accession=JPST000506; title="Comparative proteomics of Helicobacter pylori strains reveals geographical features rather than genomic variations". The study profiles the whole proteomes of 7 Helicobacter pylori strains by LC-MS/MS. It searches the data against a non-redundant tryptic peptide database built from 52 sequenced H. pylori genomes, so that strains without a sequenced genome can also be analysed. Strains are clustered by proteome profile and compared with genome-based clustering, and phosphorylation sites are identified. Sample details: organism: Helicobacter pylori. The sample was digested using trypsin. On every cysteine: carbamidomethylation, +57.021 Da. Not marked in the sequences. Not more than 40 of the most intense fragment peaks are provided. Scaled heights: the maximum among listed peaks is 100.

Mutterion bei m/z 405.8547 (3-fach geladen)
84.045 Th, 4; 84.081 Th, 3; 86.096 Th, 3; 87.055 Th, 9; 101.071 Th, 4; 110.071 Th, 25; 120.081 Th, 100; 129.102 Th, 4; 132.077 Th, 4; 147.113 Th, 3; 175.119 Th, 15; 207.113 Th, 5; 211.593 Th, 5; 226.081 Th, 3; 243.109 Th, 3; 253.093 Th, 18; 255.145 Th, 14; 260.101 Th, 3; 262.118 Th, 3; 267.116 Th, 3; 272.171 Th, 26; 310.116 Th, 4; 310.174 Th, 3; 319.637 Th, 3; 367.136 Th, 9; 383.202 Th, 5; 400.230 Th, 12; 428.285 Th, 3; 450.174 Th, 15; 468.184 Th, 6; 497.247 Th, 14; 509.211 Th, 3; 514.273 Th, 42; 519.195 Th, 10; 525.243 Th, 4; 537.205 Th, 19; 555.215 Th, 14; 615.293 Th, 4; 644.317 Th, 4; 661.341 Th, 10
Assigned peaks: 175.119: y1, 272.171: y2, 400.230: y3, 514.273: y4, 661.341: y5, 253.093: b2, 310.116: b3, 367.136: b4, 468.184: b5, 555.215: b6, 255.145: y2-17, 383.202: y3-17, 497.247: y4-17, 644.317: y5-17, 450.174: b5-18, 537.205: b6-18, 243.109: int NQ, 262.118: int FN, 84.045: imm Q-17, 87.055: imm N, 101.071: imm Q, 110.071: imm H, 120.081: imm F
Peptide call: HDGGTSFNQPR
Confidence: confident
Not ruled out: none found
Modified residues: none; Formula: C50H74N18O18; Share of listed intensity explained: 85%; Bonds covered: 9 of 10